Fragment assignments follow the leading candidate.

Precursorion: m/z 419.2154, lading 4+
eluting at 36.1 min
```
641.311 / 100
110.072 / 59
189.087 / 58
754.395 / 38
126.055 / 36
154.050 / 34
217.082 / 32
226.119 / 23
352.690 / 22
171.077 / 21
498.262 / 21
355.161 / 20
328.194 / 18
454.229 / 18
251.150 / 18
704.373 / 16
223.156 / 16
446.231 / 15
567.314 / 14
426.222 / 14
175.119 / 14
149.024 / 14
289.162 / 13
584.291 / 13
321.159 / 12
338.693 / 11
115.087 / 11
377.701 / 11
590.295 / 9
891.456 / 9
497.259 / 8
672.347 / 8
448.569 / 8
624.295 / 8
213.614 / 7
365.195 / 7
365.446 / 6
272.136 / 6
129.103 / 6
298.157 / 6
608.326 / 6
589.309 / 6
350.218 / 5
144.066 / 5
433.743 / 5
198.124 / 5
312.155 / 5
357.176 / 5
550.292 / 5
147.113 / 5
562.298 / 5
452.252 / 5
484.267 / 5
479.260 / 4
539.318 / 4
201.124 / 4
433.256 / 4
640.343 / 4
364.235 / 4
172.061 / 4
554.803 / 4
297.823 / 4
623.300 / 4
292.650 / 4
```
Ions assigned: y1 175.12, y2 289.16, y3 426.22, y3^2 213.61, y4 497.26, y5 584.29, y5^2 292.65, y6 641.31, y6^2 321.16, y7 754.40, y7^2 377.70, y8 891.46, y8^2 446.23, y8^3 297.82, y13^4 365.20, b2 217.08, y2-NH3 272.14, y6-H2O 623.30, y6-H2O^2 312.16, y12-NH3^2 672.35, a2 189.09, int PQ-CO 198.12, int LH-CO 223.16, int PQ 226.12, int LH 251.15, int VLH 350.22, int EPQ 355.16, int QEV 357.18, int LHI 364.24, int PQEV 454.23, int EVLH 479.26, int PQEVL 567.31, int PQEVLH 704.37, immonium H 110.07, y13^4+i 365.45
Rank 1: SEPQEVLHIGSAHNR
Reliability: 99%
Modifications: none; Theoretical neutral mass: 1672.8281 Da; Explained intensity: 67%; Bonds covered: 9 of 14; Species: Homo sapiens; Precursor neutral mass: 1672.832 Da; Residues the ladder does not order: S1-E2, P3-L7

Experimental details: Derived from Homo sapiens. The data were collected using HCD fragmentation.